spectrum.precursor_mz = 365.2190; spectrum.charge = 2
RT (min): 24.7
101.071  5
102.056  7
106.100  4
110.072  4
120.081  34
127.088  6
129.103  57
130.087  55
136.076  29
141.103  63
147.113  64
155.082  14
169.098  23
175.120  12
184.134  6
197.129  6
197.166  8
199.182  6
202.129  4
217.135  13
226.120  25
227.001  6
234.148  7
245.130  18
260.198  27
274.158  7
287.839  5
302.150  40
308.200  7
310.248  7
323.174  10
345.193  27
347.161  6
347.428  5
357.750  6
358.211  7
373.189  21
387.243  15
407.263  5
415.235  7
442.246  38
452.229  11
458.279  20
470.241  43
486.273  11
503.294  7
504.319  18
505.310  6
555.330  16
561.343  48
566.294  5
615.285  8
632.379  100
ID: PAGPFIK
ID confidence: confident
Other candidates: none found
Error: +1.8 ppm
Share of listed intensity explained: 74%
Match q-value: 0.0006
Precursor neutral mass: 728.423 Da
Order not fixed by the main ion series: none
Annotated peaks:
101.071  5 ?
102.056  7 ?
106.100  4 ?
110.072  4 ?
120.081  34 imm(F)
127.088  6 internal-GP-CO
129.103  57 y1-H2O
130.087  55 y1-NH3
136.076  29 ?
141.103  63 a2
147.113  64 y1
155.082  14 internal-GP
169.098  23 b2
175.120  12 ?
184.134  6 ?
197.129  6 ?
197.166  8 ?
199.182  6 ?
202.129  4 ?
217.135  13 internal-PF-CO
226.120  25 b3
227.001  6 ?
234.148  7 ?
245.130  18 internal-PF
260.198  27 y2
274.158  7 ?
287.839  5 ?
302.150  40 internal-GPF
308.200  7 ?
310.248  7 ?
323.174  10 b4
345.193  27 ?
347.161  6 ?
347.428  5 ?
357.750  6 ?
358.211  7 internal-PFI
373.189  21 internal-AGPF
387.243  15 ?
407.263  5 y3
415.235  7 internal-GPFI
442.246  38 a5
452.229  11 b5-H2O
458.279  20 ?
470.241  43 b5
486.273  11 ?
503.294  7 ?
504.319  18 y4
505.310  6 ?
555.330  16 ?
561.343  48 y5
566.294  5 ?
615.285  8 ?
632.379  100 y6

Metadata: The sample analysed here came from Saccharomyces cerevisiae. Digested with trypsin. Peptides were fragmented with HCD.